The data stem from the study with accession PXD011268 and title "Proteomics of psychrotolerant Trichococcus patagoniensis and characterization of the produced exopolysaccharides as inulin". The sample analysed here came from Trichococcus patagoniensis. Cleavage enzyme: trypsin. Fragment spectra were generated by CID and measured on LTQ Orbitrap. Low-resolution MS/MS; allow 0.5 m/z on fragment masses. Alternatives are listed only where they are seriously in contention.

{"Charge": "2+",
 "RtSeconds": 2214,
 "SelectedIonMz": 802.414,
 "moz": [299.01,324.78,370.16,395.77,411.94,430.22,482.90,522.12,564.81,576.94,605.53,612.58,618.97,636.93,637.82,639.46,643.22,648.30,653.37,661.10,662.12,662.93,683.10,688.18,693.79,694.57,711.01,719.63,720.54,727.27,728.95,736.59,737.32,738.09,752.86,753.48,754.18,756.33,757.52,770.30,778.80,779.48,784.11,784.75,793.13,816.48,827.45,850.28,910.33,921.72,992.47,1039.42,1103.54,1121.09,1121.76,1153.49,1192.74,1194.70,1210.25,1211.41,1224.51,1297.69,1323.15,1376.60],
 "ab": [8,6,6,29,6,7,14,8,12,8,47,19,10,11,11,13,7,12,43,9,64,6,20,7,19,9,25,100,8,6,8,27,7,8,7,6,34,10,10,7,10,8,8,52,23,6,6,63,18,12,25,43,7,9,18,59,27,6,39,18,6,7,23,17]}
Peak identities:
* 299.01 = b(3)
* 411.94 = b(4)
* 653.37 = y(12)^2
* 662.12 = b(13)^2
* 683.10 = b(7)
* 719.63 = b(14)^2
* 737.32 = b(8)-NH3
* 752.86 = y(14)^2
* 754.18 = b(8)
* 793.13 = precursor-H2O^2
* 850.28 = y(7)
* 910.33 = b(9)
* 992.47 = y(9)
* 1039.42 = b(10)
* 1103.54 = y(10)-H2O
* 1153.49 = b(11)
* 1210.25 = b(12)
* 1211.41 = b(12)+i
* 1376.60 = y(13)
Possible peptides: {"VQALAEAARENGLDF": "99%"}
PTMs: none | Formula: C69H110N20O24 | Calculated mass: 1602.8002 Da | Explained intensity: 51% | Protein's organism: Trichococcus patagoniensis | Observed mass: 1602.813 Da | Order not shown by the fragments: A5-E6